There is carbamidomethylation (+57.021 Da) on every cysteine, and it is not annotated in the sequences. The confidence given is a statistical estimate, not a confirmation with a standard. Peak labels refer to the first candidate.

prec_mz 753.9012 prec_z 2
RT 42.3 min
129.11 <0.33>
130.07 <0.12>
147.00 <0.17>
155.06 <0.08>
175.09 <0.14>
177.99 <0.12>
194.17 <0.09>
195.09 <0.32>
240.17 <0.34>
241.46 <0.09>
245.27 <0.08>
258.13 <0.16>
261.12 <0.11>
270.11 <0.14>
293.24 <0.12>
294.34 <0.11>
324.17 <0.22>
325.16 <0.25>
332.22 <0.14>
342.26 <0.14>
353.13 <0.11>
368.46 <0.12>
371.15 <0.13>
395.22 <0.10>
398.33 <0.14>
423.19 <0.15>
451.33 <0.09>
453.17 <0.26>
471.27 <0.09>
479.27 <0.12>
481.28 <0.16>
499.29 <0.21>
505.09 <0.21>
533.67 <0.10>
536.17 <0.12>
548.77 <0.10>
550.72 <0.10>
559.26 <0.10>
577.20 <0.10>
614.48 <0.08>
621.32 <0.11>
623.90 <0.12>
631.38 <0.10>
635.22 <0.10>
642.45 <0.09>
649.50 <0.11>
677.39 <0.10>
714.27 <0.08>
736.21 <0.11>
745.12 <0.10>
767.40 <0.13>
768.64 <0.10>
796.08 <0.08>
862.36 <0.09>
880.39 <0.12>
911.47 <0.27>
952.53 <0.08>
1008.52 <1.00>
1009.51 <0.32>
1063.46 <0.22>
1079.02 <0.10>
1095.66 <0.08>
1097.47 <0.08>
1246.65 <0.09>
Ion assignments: 129.11 [y1-H2O] | 147.00 [y1] | 240.17 [b2-H2O] | 258.13 [b2] | 261.12 [y3] | 332.22 [y4] | 471.27 [a5] | 479.27 [y5] | 481.28 [b5-H2O] | 499.29 [b5] | 642.45 [y6] | 745.12 [p-H2O++] | 911.47 [y9] | 1008.52 [y10] | 1009.51 [y10 iso1] | 1246.65 [b12]
Top hit: EKAGLPPATYFAGGK
ID confidence: high
Mods: none
Monoisotopic mass: 1505.7878 Da
Error: +0.0 ppm
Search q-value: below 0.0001
Protein match: Glycerol kinase (glpK, I7FVN6)
Taxon: Mycolicibacterium smegmatis
Residues the ladder does not order: E1-K2, A3-L5, P7-T9

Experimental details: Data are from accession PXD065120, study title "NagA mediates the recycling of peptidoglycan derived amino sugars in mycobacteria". The sample derives from Mycolicibacterium smegmatis. Sample details: material: whole cells; medium: Middlebrook 7H9; time: mid-exponential phase (OD600 0.8); genotype: nagA deletion mutant. The sample was digested using trypsin. Measurements were performed with Orbitrap Fusion as the instrument. Low-resolution MS/MS; allow 0.5 m/z on fragment masses.